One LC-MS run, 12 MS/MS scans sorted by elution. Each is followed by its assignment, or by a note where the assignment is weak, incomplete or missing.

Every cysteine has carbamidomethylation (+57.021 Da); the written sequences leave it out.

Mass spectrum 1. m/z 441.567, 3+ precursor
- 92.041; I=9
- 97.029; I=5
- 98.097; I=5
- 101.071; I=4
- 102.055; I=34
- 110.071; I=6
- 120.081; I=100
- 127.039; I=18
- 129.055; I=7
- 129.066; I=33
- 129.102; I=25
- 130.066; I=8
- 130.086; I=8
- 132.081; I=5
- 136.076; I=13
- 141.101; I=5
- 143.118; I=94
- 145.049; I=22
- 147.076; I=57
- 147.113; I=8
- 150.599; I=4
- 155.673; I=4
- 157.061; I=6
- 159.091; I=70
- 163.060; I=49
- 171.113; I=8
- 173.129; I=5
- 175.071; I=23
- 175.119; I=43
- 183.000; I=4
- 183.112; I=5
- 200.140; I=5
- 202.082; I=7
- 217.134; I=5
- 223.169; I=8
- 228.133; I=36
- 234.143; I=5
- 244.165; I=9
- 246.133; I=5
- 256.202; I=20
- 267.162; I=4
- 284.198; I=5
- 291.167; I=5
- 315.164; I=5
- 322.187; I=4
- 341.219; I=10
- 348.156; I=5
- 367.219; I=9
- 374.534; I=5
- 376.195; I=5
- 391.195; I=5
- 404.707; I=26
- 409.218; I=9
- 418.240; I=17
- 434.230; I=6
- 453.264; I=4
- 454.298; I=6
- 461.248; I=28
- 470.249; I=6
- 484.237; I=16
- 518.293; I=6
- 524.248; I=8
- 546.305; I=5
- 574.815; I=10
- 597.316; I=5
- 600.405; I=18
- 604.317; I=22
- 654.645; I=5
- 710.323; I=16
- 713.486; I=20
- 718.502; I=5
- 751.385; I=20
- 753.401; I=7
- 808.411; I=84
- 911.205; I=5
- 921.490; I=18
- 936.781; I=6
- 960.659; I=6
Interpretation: SSGGLLGFWKDR - very high, 99%
Cleavages seen: 8 of 11; Protein match: Pleckstrin homology domain-containing family O member 2 (PLEKHO2, Q8TD55); Position in protein: 28-39; Precursor neutral mass: 1321.679 Da
Fragment ions: F immonium at 120.081, internal-GL-CO at 143.118, a2 at 147.076, b2-H2O at 157.061, W immonium at 159.091, internal-GL at 171.113, b2 at 175.071, y1 at 175.119, internal-SGG at 202.082, internal-GGL at 228.133, internal-GLL at 284.198, internal-SGGL at 315.164, internal-GGLL at 341.219, y5(2+) at 376.195, y6(2+) at 404.707, y3 at 418.240, y7(2+) at 461.248, y9(2+) at 546.305, y10(2+) at 574.815, y4 at 604.317, y5 at 751.385, y6 at 808.411, y7 at 921.490

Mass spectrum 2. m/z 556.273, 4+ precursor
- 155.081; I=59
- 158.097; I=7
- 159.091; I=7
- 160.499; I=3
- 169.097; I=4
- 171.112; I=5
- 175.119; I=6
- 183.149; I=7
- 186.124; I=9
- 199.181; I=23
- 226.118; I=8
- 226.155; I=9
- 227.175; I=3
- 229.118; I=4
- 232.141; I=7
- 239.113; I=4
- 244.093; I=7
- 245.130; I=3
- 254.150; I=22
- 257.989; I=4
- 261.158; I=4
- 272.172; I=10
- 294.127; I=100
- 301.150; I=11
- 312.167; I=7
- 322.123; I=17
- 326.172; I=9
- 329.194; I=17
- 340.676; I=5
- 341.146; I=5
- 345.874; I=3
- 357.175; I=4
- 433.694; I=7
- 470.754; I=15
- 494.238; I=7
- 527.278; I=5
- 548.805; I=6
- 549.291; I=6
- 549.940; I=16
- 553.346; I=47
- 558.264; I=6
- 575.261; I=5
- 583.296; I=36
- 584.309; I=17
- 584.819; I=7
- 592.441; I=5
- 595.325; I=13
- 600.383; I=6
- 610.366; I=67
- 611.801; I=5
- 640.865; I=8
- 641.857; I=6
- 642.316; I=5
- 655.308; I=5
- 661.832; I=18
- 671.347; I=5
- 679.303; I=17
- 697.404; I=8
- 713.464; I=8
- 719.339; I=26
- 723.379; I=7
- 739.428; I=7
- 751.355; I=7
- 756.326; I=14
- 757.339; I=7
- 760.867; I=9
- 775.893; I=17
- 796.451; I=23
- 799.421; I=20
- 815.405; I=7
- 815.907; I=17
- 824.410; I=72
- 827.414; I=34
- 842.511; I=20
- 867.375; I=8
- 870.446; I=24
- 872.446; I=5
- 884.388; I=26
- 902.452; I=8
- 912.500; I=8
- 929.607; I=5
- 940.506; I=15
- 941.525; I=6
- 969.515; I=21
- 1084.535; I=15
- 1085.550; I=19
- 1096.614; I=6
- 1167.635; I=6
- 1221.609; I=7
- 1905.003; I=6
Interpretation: [+43.0058]-MFPGVPLDTHDVFQYREK - very high, 99%
Cleavages seen: 12 of 17; Protein match: Matrix metalloproteinase-9 (MMP9, P14780); Position in protein: 653-670; Precursor neutral mass: 2221.063 Da
Fragment ions: internal-PGV at 254.150, a2 at 294.127, b2 at 322.123, internal-PLD at 326.172, y13(3+) at 549.940, b5 at 575.261, y4 at 595.325, y10(2+) at 661.832, internal-PLDTHD at 679.303, y11(2+) at 719.339, y5 at 723.379, y12(2+) at 775.893, y13-H2O(2+) at 815.405, y13-NH3(2+) at 815.907, y13(2+) at 824.410, y6 at 870.446, y15(2+) at 902.452, y7 at 969.515, y8 at 1084.535, y9 at 1221.609

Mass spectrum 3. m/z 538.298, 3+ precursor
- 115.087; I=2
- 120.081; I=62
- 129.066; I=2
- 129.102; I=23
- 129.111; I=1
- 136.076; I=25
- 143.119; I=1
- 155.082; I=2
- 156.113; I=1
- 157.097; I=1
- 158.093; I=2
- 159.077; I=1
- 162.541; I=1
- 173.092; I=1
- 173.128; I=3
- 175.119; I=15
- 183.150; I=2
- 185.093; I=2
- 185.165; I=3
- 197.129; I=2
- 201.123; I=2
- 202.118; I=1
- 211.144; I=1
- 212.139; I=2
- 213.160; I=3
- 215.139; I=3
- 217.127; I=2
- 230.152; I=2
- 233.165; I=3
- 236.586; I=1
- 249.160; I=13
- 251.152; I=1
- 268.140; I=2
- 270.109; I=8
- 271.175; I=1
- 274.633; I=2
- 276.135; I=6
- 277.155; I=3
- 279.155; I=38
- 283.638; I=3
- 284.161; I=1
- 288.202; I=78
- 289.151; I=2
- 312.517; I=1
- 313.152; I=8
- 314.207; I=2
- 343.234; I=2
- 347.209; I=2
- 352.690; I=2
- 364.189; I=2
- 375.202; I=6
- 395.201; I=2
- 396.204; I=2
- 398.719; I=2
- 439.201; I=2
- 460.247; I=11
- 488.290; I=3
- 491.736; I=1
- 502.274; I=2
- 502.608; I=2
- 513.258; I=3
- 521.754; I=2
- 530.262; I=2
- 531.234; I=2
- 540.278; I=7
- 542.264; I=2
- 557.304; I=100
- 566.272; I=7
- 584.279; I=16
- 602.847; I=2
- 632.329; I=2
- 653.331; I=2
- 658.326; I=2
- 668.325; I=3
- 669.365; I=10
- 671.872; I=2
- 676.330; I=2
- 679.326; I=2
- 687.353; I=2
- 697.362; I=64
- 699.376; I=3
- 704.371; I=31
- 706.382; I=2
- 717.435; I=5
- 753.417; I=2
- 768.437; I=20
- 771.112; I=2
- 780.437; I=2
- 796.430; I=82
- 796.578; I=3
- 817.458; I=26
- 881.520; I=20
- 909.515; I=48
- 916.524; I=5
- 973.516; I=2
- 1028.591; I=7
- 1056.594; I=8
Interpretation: [-17.0265]-QRQSTLVLFPGDLR - very high, 99%
Cleavages seen: 10 of 13; Protein match: Matrix metalloproteinase-9 (MMP9, P14780); Position in protein: 23-36; Precursor neutral mass: 1611.872 Da
Fragment ions: F immonium at 120.081, internal-PG at 155.082, y1-NH3 at 158.093, y1 at 175.119, internal-LV-CO at 185.165, internal-TL-H2O at 197.129, y3(2+) at 202.118, internal-LV at 213.160, internal-TL at 215.139, b2 at 268.140, internal-PGD at 270.109, y2-NH3 at 271.175, y5(2+) at 279.155, b5-H2O(2+) at 283.638, y2 at 288.202, internal-TLV at 314.207, y6(2+) at 352.690, b7(2+) at 398.719, y4 at 460.247, y5-NH3 at 540.278, y5 at 557.304, b5-H2O at 566.272, b5 at 584.279, a6 at 669.365, y6-NH3 at 687.353, b6 at 697.362, y6 at 704.371, a7 at 768.437, b7 at 796.430, y7 at 817.458, a8 at 881.520, b8 at 909.515, y8 at 916.524

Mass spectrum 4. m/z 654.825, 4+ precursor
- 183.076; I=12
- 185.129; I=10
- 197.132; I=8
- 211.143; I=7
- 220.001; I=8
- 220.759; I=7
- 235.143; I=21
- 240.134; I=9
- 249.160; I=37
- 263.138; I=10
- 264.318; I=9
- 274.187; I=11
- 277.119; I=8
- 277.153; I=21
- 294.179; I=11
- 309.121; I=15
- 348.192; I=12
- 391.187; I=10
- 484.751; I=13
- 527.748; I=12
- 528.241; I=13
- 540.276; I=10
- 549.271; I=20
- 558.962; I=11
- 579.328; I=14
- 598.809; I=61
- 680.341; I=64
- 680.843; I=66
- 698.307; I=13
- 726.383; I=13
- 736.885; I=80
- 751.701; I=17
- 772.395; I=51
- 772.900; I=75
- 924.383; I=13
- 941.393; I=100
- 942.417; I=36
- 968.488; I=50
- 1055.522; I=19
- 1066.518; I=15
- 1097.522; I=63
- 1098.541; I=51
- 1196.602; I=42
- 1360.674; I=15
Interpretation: EAGSQKDENLALYVENQFREFK picked at isotope +1 - high, 90%
Cleavages seen: 9 of 21; Protein match: Transferrin receptor protein 1 (TFRC, P02786); Position in protein: 156-177; Precursor neutral mass: 2615.271 Da (M+1 peak)
Fragment ions: b2-H2O at 183.076, internal-LA at 185.129, internal-YV-CO at 235.143, internal-YV at 263.138, internal-EF at 277.119, y2-NH3 at 277.153, y2 at 294.179, internal-ALY at 348.192, y7(2+) at 484.751, b10-H2O(2+) at 527.748, b10-NH3(2+) at 528.241, y8-H2O(2+) at 540.276, y8(2+) at 549.271, y4 at 579.328, y9(2+) at 598.809, y10(2+) at 680.341, y10(2+) M+1 at 680.843, b7-H2O at 698.307, y5 at 726.383, y11(2+) at 736.885, y12(2+) at 772.395, y12(2+) M+1 at 772.900, b9-H2O at 941.393, y7 at 968.488, y8 at 1097.522, y9 at 1196.602

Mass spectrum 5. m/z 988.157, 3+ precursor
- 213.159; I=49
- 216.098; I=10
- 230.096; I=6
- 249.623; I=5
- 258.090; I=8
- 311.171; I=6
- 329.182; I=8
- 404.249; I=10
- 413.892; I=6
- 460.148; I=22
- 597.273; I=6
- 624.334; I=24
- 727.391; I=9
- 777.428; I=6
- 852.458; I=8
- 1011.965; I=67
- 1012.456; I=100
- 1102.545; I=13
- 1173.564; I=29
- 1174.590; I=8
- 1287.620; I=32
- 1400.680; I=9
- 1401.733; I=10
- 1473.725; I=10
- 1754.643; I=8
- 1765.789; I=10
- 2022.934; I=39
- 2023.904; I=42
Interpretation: VILSQLDGIPCSDYINASYIDGYKEK picked at isotope +1 - high, 90%
Cleavages seen: 9 of 25; Protein match: Receptor-type tyrosine-protein phosphatase epsilon (PTPRE, P23469); Position in protein: 176-201; Precursor neutral mass: 2961.449 Da (M+1 peak)
Fragment ions: b2 at 213.159, internal-SQ at 216.098, internal-PC-CO at 230.096, internal-PC at 258.090, internal-LSQ-H2O at 311.171, internal-LSQ at 329.182, y3 at 404.249, internal-PCSD at 460.148, y5 at 624.334, y7 at 852.458, y17(2+) at 1011.965, y9 at 1102.545, y10 at 1173.564, y11 at 1287.620, y12 at 1400.680, y17 at 2022.934

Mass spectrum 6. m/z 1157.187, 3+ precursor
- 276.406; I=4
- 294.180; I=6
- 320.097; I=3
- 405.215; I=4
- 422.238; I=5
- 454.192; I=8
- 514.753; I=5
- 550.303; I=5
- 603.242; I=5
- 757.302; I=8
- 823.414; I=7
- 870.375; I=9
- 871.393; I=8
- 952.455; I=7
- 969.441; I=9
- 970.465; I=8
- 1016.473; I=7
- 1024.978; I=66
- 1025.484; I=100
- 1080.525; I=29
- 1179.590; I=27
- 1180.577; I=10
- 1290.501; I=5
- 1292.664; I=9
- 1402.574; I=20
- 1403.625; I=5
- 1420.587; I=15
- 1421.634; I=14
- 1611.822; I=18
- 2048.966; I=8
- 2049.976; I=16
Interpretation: QGEETLSCSEEGLPGPSDSSELVQECLQQFK picked at isotope +1 - high, 90%
Cleavages seen: 9 of 30; Protein match: Hexokinase-3 (HK3, P52790); Position in protein: 11-41; Precursor neutral mass: 3468.539 Da (M+1 peak)
Fragment ions: y2 at 294.180, y3-NH3 at 405.215, y3 at 422.238, internal-PGPSD at 454.192, y4 at 550.303, y6 at 823.414, y7 at 952.455, y18-NH3(2+) at 1016.473, y18(2+) at 1024.978, y18(2+) M+1 at 1025.484, y8 at 1080.525, y9 at 1179.590, y10 at 1292.664, b13-H2O at 1402.574, b13 at 1420.587, y18 at 2048.966, y18 M+1 at 2049.976

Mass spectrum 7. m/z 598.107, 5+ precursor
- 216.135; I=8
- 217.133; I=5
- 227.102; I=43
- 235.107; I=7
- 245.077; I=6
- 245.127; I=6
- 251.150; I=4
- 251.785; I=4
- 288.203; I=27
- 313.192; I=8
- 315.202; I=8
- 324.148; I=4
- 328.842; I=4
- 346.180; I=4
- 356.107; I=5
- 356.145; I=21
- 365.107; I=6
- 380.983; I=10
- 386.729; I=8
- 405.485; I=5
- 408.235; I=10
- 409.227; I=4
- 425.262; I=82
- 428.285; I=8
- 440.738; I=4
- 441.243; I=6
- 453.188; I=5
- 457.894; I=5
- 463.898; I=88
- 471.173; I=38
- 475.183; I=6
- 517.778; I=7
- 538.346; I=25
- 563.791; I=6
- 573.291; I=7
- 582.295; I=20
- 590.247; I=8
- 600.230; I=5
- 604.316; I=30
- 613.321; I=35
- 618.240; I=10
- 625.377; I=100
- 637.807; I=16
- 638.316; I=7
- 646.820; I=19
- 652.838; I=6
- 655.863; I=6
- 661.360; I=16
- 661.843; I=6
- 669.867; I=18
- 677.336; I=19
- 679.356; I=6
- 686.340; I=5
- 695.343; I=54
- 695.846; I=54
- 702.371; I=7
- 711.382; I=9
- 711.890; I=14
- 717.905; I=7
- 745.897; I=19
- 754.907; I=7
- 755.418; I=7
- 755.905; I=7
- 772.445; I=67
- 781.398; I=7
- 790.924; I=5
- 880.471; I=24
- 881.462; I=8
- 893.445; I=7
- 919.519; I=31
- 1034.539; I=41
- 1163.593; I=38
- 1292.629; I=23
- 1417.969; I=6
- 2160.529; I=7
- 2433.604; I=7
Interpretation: VSKLEWHPFTLTSAPEEDFFSIHIR - very high, 99%
Cleavages seen: 15 of 24; Protein match: NADPH oxidase 2 (CYBB, P04839); Position in protein: 332-356; Precursor neutral mass: 2985.499 Da
Fragment ions: internal-SK at 216.135, internal-PF-CO at 217.133, internal-PE at 227.102, internal-FS at 235.107, internal-ED at 245.077, internal-PF at 245.127, internal-IH at 251.150, y2 at 288.203, y5(2+) at 313.192, b3 at 315.202, internal-WH at 324.148, internal-PEE at 356.145, y6(2+) at 386.729, y3-NH3 at 408.235, y3 at 425.262, b4 at 428.285, b7(2+) at 440.738, internal-EWH at 453.188, y11(3+) at 463.898, internal-PEED at 471.173, y8(2+) at 517.778, y4 at 538.346, y9-H2O(2+) at 573.291, y9(2+) at 582.295, b10-H2O(2+) at 604.316, b10(2+) at 613.321, internal-PEEDF at 618.240, y5 at 625.377, y10-H2O(2+) at 637.807, y10(2+) at 646.820, b11(2+) at 669.867, y11-H2O(2+) at 686.340, y11(2+) at 695.343, y11(2+) M+1 at 695.846, b12-H2O(2+) at 711.382, b12-H2O(2+) M+1 at 711.890, b13-H2O(2+) at 754.907, y6-NH3 at 755.418, y6 at 772.445, b7 at 880.471, y7 at 919.519, y8 at 1034.539, y9 at 1163.593, y10 at 1292.629

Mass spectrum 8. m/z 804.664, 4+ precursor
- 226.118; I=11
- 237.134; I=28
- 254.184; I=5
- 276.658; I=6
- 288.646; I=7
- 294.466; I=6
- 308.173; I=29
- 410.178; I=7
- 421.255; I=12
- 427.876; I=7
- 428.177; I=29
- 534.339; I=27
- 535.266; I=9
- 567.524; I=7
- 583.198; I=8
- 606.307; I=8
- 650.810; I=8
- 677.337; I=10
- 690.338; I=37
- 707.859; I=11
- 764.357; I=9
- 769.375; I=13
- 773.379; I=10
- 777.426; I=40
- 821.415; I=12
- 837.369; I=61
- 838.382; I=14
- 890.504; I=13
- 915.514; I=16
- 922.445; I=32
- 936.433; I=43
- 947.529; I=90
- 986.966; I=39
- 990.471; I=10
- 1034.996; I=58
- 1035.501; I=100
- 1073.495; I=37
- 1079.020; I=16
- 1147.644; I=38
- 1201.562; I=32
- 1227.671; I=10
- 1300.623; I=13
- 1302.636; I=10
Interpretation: VHAILQDLGLSPGASDVELVQHVCAAVCTR - very high, 99%
Cleavages seen: 18 of 29; Protein match: Hexokinase-3 (HK3, P52790); Position in protein: 365-394; Precursor neutral mass: 3214.627 Da
Fragment ions: internal-PGA at 226.118, b2 at 237.134, b3 at 308.173, y7-H2O(2+) at 410.178, b4 at 421.255, internal-PGASD at 428.177, b5 at 534.339, y4 at 535.266, y5 at 606.307, y11(2+) at 650.810, y6 at 677.337, y19(3+) at 690.338, b7 at 777.426, y14(2+) at 821.415, y7 at 837.369, b8 at 890.504, y16(2+) at 922.445, y8 at 936.433, b9 at 947.529, y19(2+) at 1034.996, y19(2+) M+1 at 1035.501, y9 at 1073.495, b11 at 1147.644, y10 at 1201.562, b12-NH3 at 1227.671, y11 at 1300.623

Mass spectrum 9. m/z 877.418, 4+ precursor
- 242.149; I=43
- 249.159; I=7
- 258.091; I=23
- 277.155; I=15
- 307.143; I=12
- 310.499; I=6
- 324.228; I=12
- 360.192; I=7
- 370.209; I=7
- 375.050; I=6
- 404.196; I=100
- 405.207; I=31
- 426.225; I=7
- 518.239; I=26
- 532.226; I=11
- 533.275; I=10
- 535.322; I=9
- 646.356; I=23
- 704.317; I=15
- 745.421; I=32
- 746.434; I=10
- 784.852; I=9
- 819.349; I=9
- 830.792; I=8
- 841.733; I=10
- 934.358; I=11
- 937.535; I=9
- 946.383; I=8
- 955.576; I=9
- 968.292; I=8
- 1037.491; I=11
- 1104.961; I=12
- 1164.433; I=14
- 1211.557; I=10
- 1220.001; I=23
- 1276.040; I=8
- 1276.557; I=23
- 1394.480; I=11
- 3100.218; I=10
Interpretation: GALQYLVPILTQTLTKQDENDDDDDWNPCK picked at isotope +1 - high, 85% or anything else - very low, 15%
Cleavages seen: 14 of 29; Protein match: Importin subunit beta-1 (KPNB1, Q14974); Position in protein: 317-346; Precursor neutral mass: 3505.643 Da (M+1 peak)
Fragment ions: b3 at 242.149, internal-YL-CO at 249.159, internal-PC at 258.091, internal-YL at 277.155, y2 at 307.143, internal-PIL at 324.228, b4 at 370.209, y3 at 404.196, y4 at 518.239, b5 at 533.275, b6 at 646.356, y5 at 704.317, b7 at 745.421, y6 at 819.349, y7 at 934.358, b9-H2O at 937.535, b9 at 955.576, y18(2+) at 1104.961, y9 at 1164.433, y21(2+) at 1276.040

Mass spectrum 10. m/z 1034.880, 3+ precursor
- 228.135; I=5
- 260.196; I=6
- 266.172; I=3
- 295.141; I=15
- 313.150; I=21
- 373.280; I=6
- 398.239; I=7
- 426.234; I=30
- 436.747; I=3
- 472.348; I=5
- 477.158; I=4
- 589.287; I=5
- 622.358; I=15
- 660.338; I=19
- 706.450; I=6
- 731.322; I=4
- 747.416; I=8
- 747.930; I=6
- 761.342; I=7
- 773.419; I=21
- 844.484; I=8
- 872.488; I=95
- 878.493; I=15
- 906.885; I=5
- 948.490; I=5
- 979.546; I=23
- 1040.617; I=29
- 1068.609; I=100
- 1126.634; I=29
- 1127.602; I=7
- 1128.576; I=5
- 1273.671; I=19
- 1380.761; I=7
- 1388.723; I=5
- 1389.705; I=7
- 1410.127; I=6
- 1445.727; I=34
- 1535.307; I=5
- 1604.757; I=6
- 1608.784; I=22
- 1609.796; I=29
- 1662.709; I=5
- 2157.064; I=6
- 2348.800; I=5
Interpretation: [+42.0106]-VEKFDLVPVPTNLYGDFFTGDAYVILK - high, 90%
Cleavages seen: 10 of 26; Protein match: Gelsolin (GSN, P06396); Position in protein: 73-99; Precursor neutral mass: 3101.618 Da
Fragment ions: y2 at 260.196, internal-PTN-H2O at 295.141, internal-PTN at 313.150, y3 at 373.280, internal-PTNL at 426.234, y4 at 472.348, internal-PVPTNL at 622.358, y6 at 706.450, y8 at 878.493, y9 at 979.546, y11 at 1273.671, y12 at 1388.723, y13 at 1445.727, y14 at 1608.784, y14 M+1 at 1609.796

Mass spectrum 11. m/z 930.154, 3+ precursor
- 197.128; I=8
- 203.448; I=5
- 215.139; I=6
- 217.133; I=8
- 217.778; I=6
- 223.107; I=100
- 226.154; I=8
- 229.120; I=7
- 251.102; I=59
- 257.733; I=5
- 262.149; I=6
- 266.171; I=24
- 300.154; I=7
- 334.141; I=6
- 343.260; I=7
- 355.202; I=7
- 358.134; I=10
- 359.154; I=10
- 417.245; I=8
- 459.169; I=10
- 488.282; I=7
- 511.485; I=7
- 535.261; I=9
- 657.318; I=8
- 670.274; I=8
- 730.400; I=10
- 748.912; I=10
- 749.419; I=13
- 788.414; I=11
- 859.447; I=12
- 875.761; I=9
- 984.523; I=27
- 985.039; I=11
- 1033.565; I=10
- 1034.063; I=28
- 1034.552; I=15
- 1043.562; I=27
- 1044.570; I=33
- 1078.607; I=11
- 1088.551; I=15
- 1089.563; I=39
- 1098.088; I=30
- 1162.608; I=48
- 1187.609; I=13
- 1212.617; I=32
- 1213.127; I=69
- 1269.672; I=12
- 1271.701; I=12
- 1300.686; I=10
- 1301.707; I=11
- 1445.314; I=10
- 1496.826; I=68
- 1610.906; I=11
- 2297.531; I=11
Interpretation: SYLTEQVN[+0.9840]QDLPKEVLAELEALER - low, 60% or SYLTEQVNQ[+0.9840]DLPKEVLAELEALER - very low, 30%
Protein match: Phosphoenolpyruvate carboxykinase [GTP], mitochondrial (PCK2, Q16822); Position in protein: 612-635; Precursor neutral mass: 2787.440 Da
Fragment ions, taking the likeliest candidate: internal-LT-H2O at 197.128, internal-LT at 215.139, a2 at 223.107, internal-PK at 226.154, internal-DL at 229.120, b2 at 251.102, internal-TEQ at 359.154, y3 at 417.245, y4 at 488.282, y6 at 730.400, y13(2+) at 748.912, y13(2+) M+1 at 749.419, y7 at 859.447, y17(2+) at 984.523, y18(2+) at 1034.063, y9 at 1043.562, y9 M+1 at 1044.570, y19-NH3(2+) at 1089.563, y19(2+) at 1098.088, y20(2+) at 1162.608, y21(2+) at 1213.127, y22(2+) at 1269.672, y11 at 1271.701, y13 at 1496.826

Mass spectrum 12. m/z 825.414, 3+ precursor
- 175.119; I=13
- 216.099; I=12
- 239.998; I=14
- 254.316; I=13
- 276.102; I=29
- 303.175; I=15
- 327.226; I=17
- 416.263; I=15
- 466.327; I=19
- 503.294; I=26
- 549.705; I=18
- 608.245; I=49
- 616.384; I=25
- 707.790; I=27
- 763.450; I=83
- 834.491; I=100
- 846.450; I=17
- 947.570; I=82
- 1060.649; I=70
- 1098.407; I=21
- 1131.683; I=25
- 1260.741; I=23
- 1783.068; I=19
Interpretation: [+43.0058]-TMADSSYTSEVQAILAFLSLQR - very high, 99%
Cleavages seen: 11 of 21; Protein match: Fermitin family homolog 3 (FERMT3, Q86UX7); Position in protein: 460-481; Precursor neutral mass: 2473.220 Da
Fragment ions: y1 at 175.119, b2 at 276.102, y2 at 303.175, y3 at 416.263, y4 at 503.294, y5 at 616.384, y6 at 763.450, y7 at 834.491, y8 at 947.570, y9 at 1060.649, b10-H2O at 1098.407, y10 at 1131.683

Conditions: Origin (species): Homo sapiens. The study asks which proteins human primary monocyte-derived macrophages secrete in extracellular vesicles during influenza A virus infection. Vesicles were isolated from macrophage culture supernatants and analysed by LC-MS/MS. Sample details: material: extracellular vesicles from monocyte-derived macrophages. Digestion: trypsin. Fragmentation used: HCD.